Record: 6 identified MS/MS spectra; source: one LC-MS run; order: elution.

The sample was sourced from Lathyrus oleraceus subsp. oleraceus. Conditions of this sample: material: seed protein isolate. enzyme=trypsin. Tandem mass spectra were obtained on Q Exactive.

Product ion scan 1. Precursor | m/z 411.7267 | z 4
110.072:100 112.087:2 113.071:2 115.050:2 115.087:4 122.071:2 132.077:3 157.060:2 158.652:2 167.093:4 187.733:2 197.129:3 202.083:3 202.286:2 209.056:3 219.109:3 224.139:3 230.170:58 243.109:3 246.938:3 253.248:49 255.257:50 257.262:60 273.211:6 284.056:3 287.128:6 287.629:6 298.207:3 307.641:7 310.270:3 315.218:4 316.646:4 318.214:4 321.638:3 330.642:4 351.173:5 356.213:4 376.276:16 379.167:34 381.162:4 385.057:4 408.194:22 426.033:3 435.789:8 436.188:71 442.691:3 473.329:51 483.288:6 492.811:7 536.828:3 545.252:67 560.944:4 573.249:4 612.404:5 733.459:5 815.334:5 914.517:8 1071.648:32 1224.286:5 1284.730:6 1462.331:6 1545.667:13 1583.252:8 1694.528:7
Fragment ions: y1 = 376.276 | y2 = 473.329 | y3(2+) = 315.218 | y5(2+) = 435.789 | y6(2+) = 492.811 | y7 = 1071.648 | b1 = 379.167 | b2 = 436.188 | b3 = 573.249 | b3(2+) = 287.128 | b4(2+) = 330.642 | y3-NH3 = 612.404 | b4-H2O(2+) = 321.638 | b6-H2O(2+) = 442.691 | a1 = 351.173 | a2 = 408.194 | a3 = 545.252 | SN internal = 202.083 | NQ internal = 243.109 | immonium H = 110.072 | immonium R-NH3 = 112.087 | intact tag = 230.170
Proposed peptides:
1. [+229.1629]-C[+45.9877]GHSNQLRPK[+229.1629] (confidence 90%)
Neutral mass: 1642.878 Da

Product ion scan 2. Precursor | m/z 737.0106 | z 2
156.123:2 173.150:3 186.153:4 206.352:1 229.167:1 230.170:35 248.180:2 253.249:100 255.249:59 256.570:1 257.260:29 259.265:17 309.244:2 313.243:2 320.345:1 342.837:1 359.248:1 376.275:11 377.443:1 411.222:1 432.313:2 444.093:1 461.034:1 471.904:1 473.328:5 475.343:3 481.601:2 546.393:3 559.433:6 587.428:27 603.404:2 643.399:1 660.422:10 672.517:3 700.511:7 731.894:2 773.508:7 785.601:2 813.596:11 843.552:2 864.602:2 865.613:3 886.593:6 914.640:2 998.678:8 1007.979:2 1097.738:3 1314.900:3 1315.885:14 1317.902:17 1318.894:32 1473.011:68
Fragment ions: y1 = 376.275 | y2 = 475.343 | y3 = 603.404 | y4 = 660.422 | y5 = 773.508 | y6 = 886.593 | b1 = 587.428 | b2 = 700.511 | b3 = 813.596 | b5 = 998.678 | b6 = 1097.738 | y1-NH3 = 359.248 | y4-NH3 = 643.399 | a1 = 559.433 | a2 = 672.517 | a3 = 785.601 | parent = 1473.011 | intact tag = 230.170
Proposed peptides:
1. (+229.16)-K(+229.16)IIGQVK(+229.16) (confidence 99%)
Formula: C60[13C]12H128N13[15N]3O15 | Monoisotopic mass: 1472.0059 Da | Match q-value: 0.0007 | Neutral mass: 1472.007 Da

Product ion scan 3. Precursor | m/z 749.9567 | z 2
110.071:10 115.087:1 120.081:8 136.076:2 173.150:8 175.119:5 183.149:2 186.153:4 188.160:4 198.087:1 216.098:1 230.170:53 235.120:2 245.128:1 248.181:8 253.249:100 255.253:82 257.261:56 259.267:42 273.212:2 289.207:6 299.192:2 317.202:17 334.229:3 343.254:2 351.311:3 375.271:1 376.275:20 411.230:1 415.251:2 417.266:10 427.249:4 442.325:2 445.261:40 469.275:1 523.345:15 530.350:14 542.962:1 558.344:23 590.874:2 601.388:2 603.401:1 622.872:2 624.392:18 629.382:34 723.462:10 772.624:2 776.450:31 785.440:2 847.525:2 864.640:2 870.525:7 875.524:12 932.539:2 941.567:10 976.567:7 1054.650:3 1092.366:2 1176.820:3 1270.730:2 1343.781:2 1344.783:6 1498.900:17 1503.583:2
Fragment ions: y1 = 376.275 | y2 = 523.345 | y3 = 624.392 | y4 = 723.462 | y5 = 870.525 | y6 = 941.567 | y7 = 1054.650 | b1 = 317.202 | b2 = 445.261 | b3 = 558.344 | b4 = 629.382 | b5 = 776.450 | b6 = 875.524 | b7 = 976.567 | b2-H2O = 427.249 | a1 = 289.207 | a2 = 417.266 | a3 = 530.350 | a4 = 601.388 | a6 = 847.525 | parent = 1498.900 | immonium F = 120.081 | intact tag = 230.170
Proposed peptides:
1. (+229.16)-SQIAFVTFK(+229.16) (confidence 99%)
Formula: C66[13C]8H117N13[15N]2O17 | Monoisotopic mass: 1497.8961 Da | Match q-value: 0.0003 | Neutral mass: 1497.899 Da

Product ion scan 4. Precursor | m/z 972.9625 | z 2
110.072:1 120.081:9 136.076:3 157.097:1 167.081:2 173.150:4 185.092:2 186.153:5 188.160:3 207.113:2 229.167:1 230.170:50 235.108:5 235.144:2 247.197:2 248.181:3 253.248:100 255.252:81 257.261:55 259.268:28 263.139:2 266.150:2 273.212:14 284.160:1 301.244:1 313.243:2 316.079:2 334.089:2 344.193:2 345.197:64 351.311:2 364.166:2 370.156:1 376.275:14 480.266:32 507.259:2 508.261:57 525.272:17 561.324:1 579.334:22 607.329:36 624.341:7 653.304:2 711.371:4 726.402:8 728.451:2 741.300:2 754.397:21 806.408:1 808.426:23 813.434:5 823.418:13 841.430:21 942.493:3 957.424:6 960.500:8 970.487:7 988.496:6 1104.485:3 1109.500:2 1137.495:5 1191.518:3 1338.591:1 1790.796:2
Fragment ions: y1 = 376.275 | y2 = 525.272 | y3 = 624.341 | y4 = 711.371 | y5 = 808.426 | y6 = 957.424 | y7 = 1104.485 | y8 = 1191.518 | y9 = 1338.591 | b1 = 345.197 | b2 = 508.261 | b3 = 607.329 | b4 = 754.397 | b5 = 841.430 | b6 = 988.496 | b7 = 1137.495 | y2-H2O = 507.259 | b5-H2O = 823.418 | b6-H2O = 970.487 | a2 = 480.266 | a3 = 579.334 | a4 = 726.402 | a5 = 813.434 | a6 = 960.500 | a7 = 1109.500 | PS-CO internal = 157.097 | PS-H2O internal = 167.081 | PS internal = 185.092 | FS-CO internal = 207.113 | FS internal = 235.108 | YV-CO internal = 235.144 | YV internal = 263.139 | PSV-H2O internal = 266.150 | PSV internal = 284.160 | C[+45.9877]PS-H2O internal = 316.079 | C[+45.9877]PS internal = 334.089 | immonium F = 120.081 | immonium Y = 136.076 | intact tag = 230.170
Proposed peptides:
1. [+229.1629]-DYVFSFC[+45.9877]PSVC[+45.9877]K[+229.1629] (confidence 90%)
Neutral mass: 1943.910 Da

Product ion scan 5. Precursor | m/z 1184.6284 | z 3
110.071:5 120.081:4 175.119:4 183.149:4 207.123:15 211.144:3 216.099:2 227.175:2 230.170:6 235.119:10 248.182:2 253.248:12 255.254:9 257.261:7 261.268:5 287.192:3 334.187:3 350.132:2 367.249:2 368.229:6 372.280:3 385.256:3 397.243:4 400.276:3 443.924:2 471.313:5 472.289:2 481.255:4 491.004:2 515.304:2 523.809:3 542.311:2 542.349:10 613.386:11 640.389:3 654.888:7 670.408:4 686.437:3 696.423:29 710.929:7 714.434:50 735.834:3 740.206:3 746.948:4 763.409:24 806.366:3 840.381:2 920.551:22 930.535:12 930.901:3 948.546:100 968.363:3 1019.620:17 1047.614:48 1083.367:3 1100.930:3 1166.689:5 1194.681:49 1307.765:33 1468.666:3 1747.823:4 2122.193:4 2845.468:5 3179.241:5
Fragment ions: y1 = 175.119 | y3 = 385.256 | y4 = 472.289 | y7 = 763.409 | b1 = 287.192 | b2 = 400.276 | b3 = 471.313 | b4 = 542.349 | b5 = 613.386 | b6 = 714.434 | b8 = 948.546 | b9 = 1047.614 | b10 = 1194.681 | b11 = 1307.765 | b12(2+) = 710.929 | y3-NH3 = 368.229 | b6-H2O = 696.423 | b8-H2O = 930.535 | b9-H2O(2+) = 515.304 | a2 = 372.280 | a6 = 686.437 | a8 = 920.551 | a9 = 1019.620 | a10 = 1166.689 | PI-CO internal = 183.149 | PH-CO internal = 207.123 | PI internal = 211.144 | SQ internal = 216.099 | LL internal = 227.175 | PH internal = 235.119 | PHV internal = 334.187 | FSD internal = 350.132 | PHVF internal = 481.255 | immonium H = 110.071 | immonium F = 120.081 | intact tag = 230.170
Proposed peptides:
1. (+229.16)-GIAAATPHVFLLASQVFMEGVAFSDGFSSPIR (confidence 90%)
Formula: C161[13C]4H252N39[15N]O45S | Monoisotopic mass: 3550.8486 Da | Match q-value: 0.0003 | Neutral mass: 3550.863 Da

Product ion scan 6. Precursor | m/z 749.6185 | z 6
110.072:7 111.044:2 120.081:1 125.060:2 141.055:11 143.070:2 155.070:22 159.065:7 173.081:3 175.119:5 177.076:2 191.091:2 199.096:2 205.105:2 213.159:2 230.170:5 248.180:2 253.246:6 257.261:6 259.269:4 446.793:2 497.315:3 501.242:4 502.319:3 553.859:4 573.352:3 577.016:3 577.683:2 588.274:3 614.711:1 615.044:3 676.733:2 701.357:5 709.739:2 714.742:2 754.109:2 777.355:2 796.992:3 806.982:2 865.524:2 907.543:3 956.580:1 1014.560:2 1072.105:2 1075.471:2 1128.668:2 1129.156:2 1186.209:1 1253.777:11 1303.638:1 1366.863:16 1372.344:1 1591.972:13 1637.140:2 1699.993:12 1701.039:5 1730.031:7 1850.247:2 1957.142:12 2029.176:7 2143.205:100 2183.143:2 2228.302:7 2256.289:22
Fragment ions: y1 = 175.119 | y4 = 501.242 | y5 = 588.274 | y6 = 701.357 | y9 = 1014.560 | y13(2+) = 806.982 | y14 = 1699.993 | y16(2+) = 956.580 | b4(2+) = 446.793 | b5(2+) = 497.315 | b6(2+) = 553.859 | b7 = 1253.777 | b8 = 1366.863 | b10 = 1591.972 | b11(3+) = 577.016 | b12(3+) = 614.711 | b13 = 1957.142 | b14(3+) = 676.733 | b15 = 2143.205 | b15(2+) = 1072.105 | b16 = 2256.289 | a16 = 2228.302 | LV internal = 213.159 | SGK(+229.16) internal = 502.319 | SGK(+229.16)A internal = 573.352 | immonium H = 110.072 | immonium F = 120.081 | intact tag = 230.170
Proposed peptides:
1. (+229.16)-AK(+229.16)PHTIFLPQHIDADLILVVLSGK(+229.16)AILTVLSPNDR (confidence 99%)
Formula: C199[13C]12H350N49[15N]3O54 | Monoisotopic mass: 4491.6554 Da | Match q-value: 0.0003 | Neutral mass: 4491.667 Da